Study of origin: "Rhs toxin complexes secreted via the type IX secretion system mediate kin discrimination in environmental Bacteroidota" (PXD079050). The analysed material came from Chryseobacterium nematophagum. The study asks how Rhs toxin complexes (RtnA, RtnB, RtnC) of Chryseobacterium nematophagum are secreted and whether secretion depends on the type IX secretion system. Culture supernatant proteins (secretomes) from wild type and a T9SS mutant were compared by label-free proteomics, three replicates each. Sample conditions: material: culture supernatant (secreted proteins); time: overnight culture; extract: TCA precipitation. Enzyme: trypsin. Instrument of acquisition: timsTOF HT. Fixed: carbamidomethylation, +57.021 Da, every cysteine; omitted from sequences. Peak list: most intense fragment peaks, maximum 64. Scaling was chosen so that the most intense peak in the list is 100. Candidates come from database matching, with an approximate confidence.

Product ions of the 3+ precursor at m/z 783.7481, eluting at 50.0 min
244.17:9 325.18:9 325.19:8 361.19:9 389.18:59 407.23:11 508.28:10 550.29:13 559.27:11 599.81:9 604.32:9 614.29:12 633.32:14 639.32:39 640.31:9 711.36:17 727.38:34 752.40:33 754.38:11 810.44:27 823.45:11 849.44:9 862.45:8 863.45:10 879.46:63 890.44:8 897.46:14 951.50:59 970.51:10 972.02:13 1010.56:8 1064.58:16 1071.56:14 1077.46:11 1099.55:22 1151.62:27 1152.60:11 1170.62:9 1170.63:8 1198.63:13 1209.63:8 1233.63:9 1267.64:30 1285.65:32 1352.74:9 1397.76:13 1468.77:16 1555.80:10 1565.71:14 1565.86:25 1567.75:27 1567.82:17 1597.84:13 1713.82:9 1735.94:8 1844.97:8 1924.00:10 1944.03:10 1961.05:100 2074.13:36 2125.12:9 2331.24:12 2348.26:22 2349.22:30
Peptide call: M[+15.9949]QLPQIKDEVSIAQIMTYPK 0.99
Modified residues: oxidation on M1
Elemental formula: C104H173N25O32S2
Measured neutral mass: 2348.222 Da
Residues whose order the peaks leave open: M1-Q2, P4-Q5, K7-D8, A13-Q14, P19-K20
Peak labels: y2 244.17, a3 361.19, b3 389.18, y3 407.23, y4 508.28, b9²⁺ 550.29, b10²⁺ 599.81, b5 614.29, y5 639.32, b6 727.38, y6 752.40, y7-H2O 862.45, y7-NH3 863.45, y8 951.50, b8 970.51, b17²⁺ 972.02, y9 1064.58, a9 1071.56, b9 1099.55, y10 1151.62, a10 1170.62, b10 1198.63, b11-H2O 1267.64, b11 1285.65, b14 1597.84, y15 1735.94, y17-NH3 1944.03, y17 1961.05, y18 2074.13, prec 2349.22